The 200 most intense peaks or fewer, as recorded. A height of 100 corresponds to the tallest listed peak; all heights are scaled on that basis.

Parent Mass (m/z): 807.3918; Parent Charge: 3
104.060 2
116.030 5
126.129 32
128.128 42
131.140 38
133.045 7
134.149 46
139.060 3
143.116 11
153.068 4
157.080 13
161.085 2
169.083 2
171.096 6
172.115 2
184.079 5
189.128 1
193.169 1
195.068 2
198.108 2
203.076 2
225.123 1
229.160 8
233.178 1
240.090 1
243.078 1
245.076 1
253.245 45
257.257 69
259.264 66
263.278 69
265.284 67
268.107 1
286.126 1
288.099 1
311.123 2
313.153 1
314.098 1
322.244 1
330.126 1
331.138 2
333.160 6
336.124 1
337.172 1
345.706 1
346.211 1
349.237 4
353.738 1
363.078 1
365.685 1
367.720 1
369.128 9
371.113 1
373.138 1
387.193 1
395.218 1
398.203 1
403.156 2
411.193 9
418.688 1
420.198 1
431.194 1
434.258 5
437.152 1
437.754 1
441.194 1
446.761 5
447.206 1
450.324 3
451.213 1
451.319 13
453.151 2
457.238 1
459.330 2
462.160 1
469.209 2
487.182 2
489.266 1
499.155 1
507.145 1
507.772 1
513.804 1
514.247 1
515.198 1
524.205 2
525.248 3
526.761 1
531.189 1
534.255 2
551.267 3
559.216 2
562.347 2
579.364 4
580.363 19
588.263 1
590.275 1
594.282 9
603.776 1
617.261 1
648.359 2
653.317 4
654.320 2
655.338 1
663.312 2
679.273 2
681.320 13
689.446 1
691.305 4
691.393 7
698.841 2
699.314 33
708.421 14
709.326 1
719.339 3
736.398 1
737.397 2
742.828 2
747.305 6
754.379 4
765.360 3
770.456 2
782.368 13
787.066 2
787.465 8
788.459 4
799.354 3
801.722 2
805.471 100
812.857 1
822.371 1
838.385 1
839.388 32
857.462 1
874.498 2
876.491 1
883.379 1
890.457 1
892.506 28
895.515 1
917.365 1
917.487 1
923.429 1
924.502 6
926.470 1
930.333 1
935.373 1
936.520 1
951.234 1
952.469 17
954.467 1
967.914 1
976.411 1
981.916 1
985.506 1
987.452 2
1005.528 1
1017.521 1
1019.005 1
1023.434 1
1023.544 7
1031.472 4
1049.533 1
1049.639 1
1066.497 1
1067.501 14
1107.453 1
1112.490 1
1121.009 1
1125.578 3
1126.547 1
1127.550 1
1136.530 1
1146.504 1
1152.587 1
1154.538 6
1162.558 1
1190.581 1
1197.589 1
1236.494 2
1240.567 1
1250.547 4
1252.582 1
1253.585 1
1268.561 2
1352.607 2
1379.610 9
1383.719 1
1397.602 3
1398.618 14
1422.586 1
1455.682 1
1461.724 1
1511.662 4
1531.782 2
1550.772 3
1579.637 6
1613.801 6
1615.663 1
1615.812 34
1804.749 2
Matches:
1. [TMTpro]-EC[Carbamidomethyl]STGLDSNEMSPQEK[TMTpro] - 99%
Chemical formula: C86[13C]14H164N22[15N]4O38S2; Calculated mass: 2419.1492 Da; Precursor error: +1.8 ppm; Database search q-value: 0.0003
Labelled peaks:
805.471  y4
134.149  reporter ion
128.128  reporter ion
131.140  reporter ion
126.129  reporter ion
839.388  b5
892.506  y5
580.363  y2
952.469  b6
1067.501  b7
708.421  y3
782.368  b4
451.319  y1
681.320  b3
1379.610  b10-H2O
594.282  b2
787.465  y4-H2O
691.393  y3-NH3
1023.544  y6
1154.538  b8
434.258  b1
446.761  y5²⁺
1250.547  b9-H2O
653.317  a3
1397.602  b10
1268.561  b9
801.722  precursor-NH3³⁺
654.320  a3+i
663.312  b3-H2O
562.347  y2-H2O
874.498  y5-H2O
1152.587  y7
313.153  int. SPQ
1136.530  b8-H2O
437.754  y5-H2O²⁺
1005.528  y6-H2O
345.706  y3-H2O²⁺

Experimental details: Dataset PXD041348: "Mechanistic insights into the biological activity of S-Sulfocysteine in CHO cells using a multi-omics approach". The sample under study is from Cricetulus griseus. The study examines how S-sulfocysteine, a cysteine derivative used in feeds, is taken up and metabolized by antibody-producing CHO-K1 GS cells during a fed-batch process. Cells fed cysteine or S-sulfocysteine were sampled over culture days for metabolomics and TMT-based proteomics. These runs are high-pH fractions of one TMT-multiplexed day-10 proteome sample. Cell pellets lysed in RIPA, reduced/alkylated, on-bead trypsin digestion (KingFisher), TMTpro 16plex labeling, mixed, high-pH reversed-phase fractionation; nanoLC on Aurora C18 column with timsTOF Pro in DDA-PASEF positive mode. Sample details: run type: fraction series; strain: CHO-K1 GS; material: cells; extract: tryptic peptides, high pH reversed-phase fraction; fraction: fraction 1. Digestion was done with trypsin. Analysis was carried out on timsTOF Pro.